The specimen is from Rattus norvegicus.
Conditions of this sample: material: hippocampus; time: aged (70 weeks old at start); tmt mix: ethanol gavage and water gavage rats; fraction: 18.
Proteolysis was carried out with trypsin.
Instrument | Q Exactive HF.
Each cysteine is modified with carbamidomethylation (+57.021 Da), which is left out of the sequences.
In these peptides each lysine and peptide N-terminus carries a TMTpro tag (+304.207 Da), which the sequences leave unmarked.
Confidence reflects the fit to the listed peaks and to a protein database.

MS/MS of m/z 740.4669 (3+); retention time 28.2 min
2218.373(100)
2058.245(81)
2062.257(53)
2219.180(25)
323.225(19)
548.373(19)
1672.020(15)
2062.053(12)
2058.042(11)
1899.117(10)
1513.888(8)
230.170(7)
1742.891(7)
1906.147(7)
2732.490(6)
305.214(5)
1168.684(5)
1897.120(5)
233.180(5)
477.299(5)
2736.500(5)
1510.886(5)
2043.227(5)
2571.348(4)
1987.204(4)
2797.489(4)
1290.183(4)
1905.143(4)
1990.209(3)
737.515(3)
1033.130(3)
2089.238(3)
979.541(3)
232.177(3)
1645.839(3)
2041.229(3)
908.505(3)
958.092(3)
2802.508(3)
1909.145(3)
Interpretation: KASSGEAKPK (good)
Modifications: only the fixed ones; Formula: C74[13C]28H175N17[15N]8O27; Calculated monoisotopic mass: 2218.3791 Da; Precursor mass error: -0.1 ppm; Cleavages seen: 3 of 9; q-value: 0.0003; Protein match: H1.3 linker histone, cluster member (H4f3, M0R7B4); Protein positions: 111-120; Taxon: Rattus norvegicus
Identified fragments: 305.214 = cleaved tag, 548.373 = y2, 737.515 = b1, 1168.684 = b6, 1672.020 = b8